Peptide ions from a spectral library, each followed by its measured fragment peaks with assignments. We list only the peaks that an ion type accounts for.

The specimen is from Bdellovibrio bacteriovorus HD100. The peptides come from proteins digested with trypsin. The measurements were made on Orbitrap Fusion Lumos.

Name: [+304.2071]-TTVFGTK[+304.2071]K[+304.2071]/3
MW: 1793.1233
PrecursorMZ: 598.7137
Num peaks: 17
305.214 60 intact tag
406.262 76 b(1)
451.320 72 y(1)
507.309 70 b(2)
521.349 57 y(4)++
578.381 24 a(3)
594.882 52 y(5)++
606.377 100 b(3)
644.421 20 y(6)++
672.412 37 b(7)++
694.937 42 y(7)++
695.442 49 y(7)++ M+1
753.445 48 b(4)
911.519 24 b(6)
1041.688 45 y(4)
1188.758 36 y(5)
1287.828 14 y(6)
Posterior probability: 0.99

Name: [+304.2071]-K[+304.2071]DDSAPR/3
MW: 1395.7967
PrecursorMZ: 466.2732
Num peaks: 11
255.145 27 y(2)-NH3
272.172 12 y(2)
305.215 4 intact tag
343.209 6 y(3)
426.776 7 b(2)++
430.241 100 y(4)
484.289 25 b(3)++
518.796 4 b(4)-H2O++
527.805 16 b(4)++
545.267 33 y(5)
563.325 21 b(5)++
Posterior probability: 0.95

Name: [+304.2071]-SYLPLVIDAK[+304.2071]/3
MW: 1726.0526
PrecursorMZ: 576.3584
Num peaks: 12
211.144 8 internal LP
229.119 7 internal ID
305.215 12 intact tag
392.247 10 b(1)
451.318 43 y(1)
522.357 23 y(2)
555.309 31 b(2)
637.384 43 y(3)
668.393 100 b(3)
750.467 17 y(4)
878.532 45 b(5)
977.596 12 b(6)
Posterior probability: 0.99

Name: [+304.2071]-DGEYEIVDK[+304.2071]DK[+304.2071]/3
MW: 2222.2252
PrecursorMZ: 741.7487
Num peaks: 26
305.214 33 intact tag
420.241 71 b(1)
451.320 100 y(1)
477.262 10 b(2)
499.828 77 y(3)++
548.336 14 y(2)-H2O
557.340 20 y(4)++
566.347 37 y(2)
578.310 9 a(3)
606.305 47 b(3)
606.875 18 y(5)++
663.417 14 y(6)++
727.940 10 y(7)++
735.745 17 precursor-H2O+++
769.368 39 b(4)
809.469 15 y(8)++
886.962 65 b(10)++
898.411 98 b(5)
902.502 40 y(10)++
998.648 27 y(3)
1011.495 46 b(6)
1110.563 32 b(7)
1113.675 34 y(4)
1212.744 26 y(5)
1225.588 77 b(8)
1325.823 12 y(6)
Posterior probability: 0.99